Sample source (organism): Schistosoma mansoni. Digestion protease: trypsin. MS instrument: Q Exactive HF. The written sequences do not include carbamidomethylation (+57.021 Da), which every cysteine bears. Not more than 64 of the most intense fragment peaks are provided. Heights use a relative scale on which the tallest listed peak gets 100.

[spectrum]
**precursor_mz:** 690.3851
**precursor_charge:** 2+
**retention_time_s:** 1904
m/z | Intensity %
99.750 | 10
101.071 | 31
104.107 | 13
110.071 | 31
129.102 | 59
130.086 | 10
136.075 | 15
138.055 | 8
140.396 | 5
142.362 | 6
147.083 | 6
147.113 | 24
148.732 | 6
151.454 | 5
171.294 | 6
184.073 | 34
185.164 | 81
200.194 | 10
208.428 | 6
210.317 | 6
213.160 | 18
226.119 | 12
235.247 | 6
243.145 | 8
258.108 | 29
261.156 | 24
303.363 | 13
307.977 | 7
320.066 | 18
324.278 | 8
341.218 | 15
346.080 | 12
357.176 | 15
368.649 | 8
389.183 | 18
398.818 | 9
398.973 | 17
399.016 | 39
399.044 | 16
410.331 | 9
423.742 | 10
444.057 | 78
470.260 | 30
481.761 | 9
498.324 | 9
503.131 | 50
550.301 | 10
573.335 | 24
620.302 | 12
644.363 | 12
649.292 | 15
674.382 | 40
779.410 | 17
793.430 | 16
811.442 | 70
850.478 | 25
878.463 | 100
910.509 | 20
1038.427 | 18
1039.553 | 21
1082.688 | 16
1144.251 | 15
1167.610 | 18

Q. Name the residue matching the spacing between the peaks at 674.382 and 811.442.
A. The spacing of 137.060 matches histidine (H), whose residue mass is 137.059.

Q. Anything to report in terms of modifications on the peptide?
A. No reportable modification.

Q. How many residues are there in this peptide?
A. 12 residues.

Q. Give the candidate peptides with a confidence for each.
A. LVQEVHTALQNK
Match probability: 99%
Alternatives: none in contention

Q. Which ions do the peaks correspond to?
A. Q immonium = 101.071, H immonium = 110.071, y1-18 = 129.102, y1-17 = 130.086, y1 = 147.113, a2 = 185.164, b2 = 213.160, y2-18 = 243.145, int(QE) = 258.108, y2 = 261.156, b3 = 341.218, int(VQE) = 357.176, b4 = 470.260, y5 = 573.335, y6 = 674.382, y7-18 = 793.430, y7 = 811.442, y8 = 910.509, y9 = 1039.553, y10 = 1167.610